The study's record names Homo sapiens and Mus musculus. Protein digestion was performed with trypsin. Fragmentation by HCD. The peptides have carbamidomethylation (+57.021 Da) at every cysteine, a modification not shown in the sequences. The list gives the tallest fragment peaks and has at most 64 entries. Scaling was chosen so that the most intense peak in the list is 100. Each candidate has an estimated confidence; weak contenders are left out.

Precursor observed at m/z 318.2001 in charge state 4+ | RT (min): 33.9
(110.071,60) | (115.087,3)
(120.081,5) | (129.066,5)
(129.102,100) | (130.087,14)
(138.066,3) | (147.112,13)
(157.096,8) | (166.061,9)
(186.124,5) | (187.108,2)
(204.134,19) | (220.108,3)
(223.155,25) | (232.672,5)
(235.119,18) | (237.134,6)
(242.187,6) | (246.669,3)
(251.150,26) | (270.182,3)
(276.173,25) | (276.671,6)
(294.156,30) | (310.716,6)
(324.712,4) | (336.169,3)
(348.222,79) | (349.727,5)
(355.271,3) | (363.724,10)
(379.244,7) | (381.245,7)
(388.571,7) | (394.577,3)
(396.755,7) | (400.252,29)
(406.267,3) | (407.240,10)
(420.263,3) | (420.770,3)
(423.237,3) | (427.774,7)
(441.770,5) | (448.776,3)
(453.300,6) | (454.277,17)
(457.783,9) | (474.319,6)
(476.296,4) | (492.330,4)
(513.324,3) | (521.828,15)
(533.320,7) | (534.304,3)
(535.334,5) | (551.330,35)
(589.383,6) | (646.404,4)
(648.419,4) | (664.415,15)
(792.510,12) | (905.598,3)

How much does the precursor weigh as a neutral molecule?
With 1.00728 as the proton mass, (m/z − 1.00728) × 4 = 1268.771 Da.

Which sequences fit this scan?
AGVHIKLPHLGK
Conf.: 99%
Not ruled out: nothing close

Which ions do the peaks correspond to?
Imm-H = 110.071; b2 = 129.066; y1-H2O = 129.102; y1-NH3 = 130.087; y1 = 147.112; int GV = 157.096; y2-H2O = 186.124; y2-NH3 = 187.108; y2 = 204.134; int HI-CO = 223.155; int PH = 235.119; int VH = 237.134; int IK = 242.187; int HI = 251.150; int GVH = 294.156; y9+++ = 348.222; int IKL = 355.271; int HIK = 379.244; y10+++ = 381.245; y7++ = 396.755; y11+++ = 400.252; int GVHI = 407.240; y8++ = 453.300; y4 = 454.277; int KLPH = 476.296; int HIKL = 492.330; y9++ = 521.828; y5-NH3 = 534.304; y5 = 551.330; y6 = 664.415; y7 = 792.510; y8 = 905.598

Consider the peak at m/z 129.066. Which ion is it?
Identity of m/z 129.066: b2 - the first 2 residues (AG), charge 1+.

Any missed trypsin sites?
1; cleavage was missed after K6.

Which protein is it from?
Creatine kinase B-type (Ckb, Q04447, Mus musculus), residues 293 to 304.